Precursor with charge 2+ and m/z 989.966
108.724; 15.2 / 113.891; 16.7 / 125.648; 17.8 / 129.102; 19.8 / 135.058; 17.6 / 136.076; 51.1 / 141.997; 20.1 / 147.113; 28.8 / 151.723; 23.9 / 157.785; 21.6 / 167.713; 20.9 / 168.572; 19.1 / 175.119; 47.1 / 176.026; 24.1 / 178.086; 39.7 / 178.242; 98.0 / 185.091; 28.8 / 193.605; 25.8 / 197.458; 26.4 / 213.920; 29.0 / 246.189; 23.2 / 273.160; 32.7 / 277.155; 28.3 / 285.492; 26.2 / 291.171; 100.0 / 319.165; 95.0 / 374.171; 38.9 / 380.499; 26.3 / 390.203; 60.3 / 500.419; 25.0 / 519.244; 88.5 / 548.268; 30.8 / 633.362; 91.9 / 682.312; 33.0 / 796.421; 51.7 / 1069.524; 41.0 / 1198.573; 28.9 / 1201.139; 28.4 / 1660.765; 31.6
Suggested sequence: [Acetyl]-YLAEYVESADYPEFIK
Confidence: 85%
Other possibilities: -
Mods: acetylation on the N-terminus; Explained intensity: 54%; Bond coverage: 9 of 15; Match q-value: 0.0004; Observed mass: 1977.917 Da; Residues whose order the peaks leave open: Y1-L2, S8-D10, P12-I15
Fragment matches: y1-H2O at 129.102, immonium Y at 136.076, y1 at 147.113, a1 at 178.086, a2 at 291.171, b2 at 319.165, int PEF at 374.171, b3 at 390.203, b4 at 519.244, y5 at 633.362, b5 at 682.312, y6 at 796.421, y9 at 1069.524, y10 at 1198.573, y14 at 1660.765

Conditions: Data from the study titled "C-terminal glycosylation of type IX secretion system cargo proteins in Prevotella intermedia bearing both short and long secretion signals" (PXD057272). The sample is from Prevotella intermedia ATCC 25611 = DSM 20706. The sample: strain: ATCC 25611; medium: brain-heart infusion and tryptic soy broth with hemin, vitamin K and cysteine; time: 24 h growth. enzyme=trypsin. Run on Orbitrap Fusion Lumos.